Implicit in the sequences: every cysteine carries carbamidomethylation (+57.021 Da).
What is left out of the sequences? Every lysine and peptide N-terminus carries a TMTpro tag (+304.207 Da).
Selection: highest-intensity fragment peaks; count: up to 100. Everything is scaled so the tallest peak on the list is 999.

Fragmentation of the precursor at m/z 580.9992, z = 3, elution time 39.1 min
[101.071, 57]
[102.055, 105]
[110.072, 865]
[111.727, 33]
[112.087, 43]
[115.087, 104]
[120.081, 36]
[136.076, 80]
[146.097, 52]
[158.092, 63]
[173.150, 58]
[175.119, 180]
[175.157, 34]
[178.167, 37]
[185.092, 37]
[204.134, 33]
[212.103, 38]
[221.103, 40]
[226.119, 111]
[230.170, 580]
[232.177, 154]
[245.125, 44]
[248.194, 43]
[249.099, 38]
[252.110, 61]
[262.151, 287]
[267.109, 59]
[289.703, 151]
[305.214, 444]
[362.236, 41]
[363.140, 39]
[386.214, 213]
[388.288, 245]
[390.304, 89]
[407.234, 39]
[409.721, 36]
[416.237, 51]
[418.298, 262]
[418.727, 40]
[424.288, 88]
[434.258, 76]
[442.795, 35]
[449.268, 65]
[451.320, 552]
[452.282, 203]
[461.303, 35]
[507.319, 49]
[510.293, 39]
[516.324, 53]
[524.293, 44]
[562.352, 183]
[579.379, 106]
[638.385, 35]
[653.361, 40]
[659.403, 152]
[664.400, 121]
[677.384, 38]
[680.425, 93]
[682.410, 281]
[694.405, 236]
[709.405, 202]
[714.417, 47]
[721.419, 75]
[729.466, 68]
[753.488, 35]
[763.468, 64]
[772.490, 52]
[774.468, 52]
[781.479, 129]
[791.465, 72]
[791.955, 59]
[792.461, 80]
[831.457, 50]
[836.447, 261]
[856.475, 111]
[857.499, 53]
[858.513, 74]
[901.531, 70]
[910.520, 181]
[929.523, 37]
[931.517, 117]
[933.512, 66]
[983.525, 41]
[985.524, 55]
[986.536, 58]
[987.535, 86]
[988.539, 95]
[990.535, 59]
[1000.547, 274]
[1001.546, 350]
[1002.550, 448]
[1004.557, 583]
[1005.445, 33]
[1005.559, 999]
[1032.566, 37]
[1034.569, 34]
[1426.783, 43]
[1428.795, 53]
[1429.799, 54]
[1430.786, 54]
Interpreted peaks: immonium H at 110.07 | y1+ at 451.32 | intact tag at 305.21 | b3+ at 682.41 | b1+ at 418.30 | y3+ at 694.41 | y2-H2O+ at 562.35 | b5+ at 910.52 | b4+ at 781.48 | b3-H2O+ at 664.40 | immonium E at 102.06 | a1+ at 390.30 | immonium Y at 136.08 | b4-H2O+ at 763.47 | y4++ at 416.24 | y4+ at 831.46 | b6++ at 524.29 | y4-H2O++ at 407.23 | y3-NH3+ at 677.38 | a4+ at 753.49
Matches:
- IYTVEHNEK, 0.99
Modified residues: only the fixed ones
Precursor error: +3.1 ppm
Share of listed intensity explained: 30%
Backbone bonds with an ion: 6 of 8
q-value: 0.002
Measured neutral mass: 1739.976 Da

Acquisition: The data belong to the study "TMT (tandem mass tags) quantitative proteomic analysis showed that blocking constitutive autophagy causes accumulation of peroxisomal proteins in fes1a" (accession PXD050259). Sample source (organism): Arabidopsis thaliana. enzyme=trypsin. Data were collected with HCD fragmentation on Q Exactive HF.